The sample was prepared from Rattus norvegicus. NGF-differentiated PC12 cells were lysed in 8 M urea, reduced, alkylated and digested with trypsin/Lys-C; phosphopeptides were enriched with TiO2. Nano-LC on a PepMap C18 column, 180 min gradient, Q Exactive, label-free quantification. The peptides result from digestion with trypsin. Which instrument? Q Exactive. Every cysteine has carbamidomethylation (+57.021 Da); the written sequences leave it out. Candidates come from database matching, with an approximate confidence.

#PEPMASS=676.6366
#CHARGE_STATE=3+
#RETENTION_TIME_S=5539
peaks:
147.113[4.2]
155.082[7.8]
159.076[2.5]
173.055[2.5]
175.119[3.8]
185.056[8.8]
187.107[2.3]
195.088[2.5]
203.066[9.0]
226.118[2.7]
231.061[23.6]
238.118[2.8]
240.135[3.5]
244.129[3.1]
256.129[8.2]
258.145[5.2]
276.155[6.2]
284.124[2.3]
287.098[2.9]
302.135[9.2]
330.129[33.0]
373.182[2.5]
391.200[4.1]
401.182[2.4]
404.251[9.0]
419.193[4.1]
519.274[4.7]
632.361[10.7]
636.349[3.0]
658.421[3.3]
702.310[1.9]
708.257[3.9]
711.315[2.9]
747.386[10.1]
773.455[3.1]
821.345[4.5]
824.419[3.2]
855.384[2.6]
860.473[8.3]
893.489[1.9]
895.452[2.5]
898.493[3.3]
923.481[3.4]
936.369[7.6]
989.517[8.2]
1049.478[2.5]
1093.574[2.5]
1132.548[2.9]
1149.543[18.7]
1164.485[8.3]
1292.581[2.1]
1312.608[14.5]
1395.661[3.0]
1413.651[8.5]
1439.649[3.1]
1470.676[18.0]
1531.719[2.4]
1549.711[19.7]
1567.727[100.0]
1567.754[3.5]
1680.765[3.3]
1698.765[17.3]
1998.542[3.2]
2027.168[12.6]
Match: DDVMPGTYCEIDLDKEK
ID confidence: 0.99
PTMs: only the fixed ones; Precursor mass error: +0.8 ppm; Intensity explained: 74%; Backbone bonds with an ion: 15 of 16; Residues the ladder does not order: none
Assigned peaks:
- y1, 147.113
- int. PG, 155.082
- int. GT, 159.076
- a2, 203.066
- b2, 231.061
- int. PGT-H2O, 238.118
- int. DK, 244.129
- int. PGT, 256.129
- y2-H2O, 258.145
- y2, 276.155
- a3, 302.135
- b3, 330.129
- y3, 404.251
- int. PGTY, 419.193
- y4, 519.274
- y5, 632.361
- y6, 747.386
- y7, 860.473
- y8, 989.517
- y9, 1149.543
- y10, 1312.608
- y11, 1413.651
- y12, 1470.676
- y13-H2O, 1549.711
- y13, 1567.727
- y14-H2O, 1680.765
- y14, 1698.765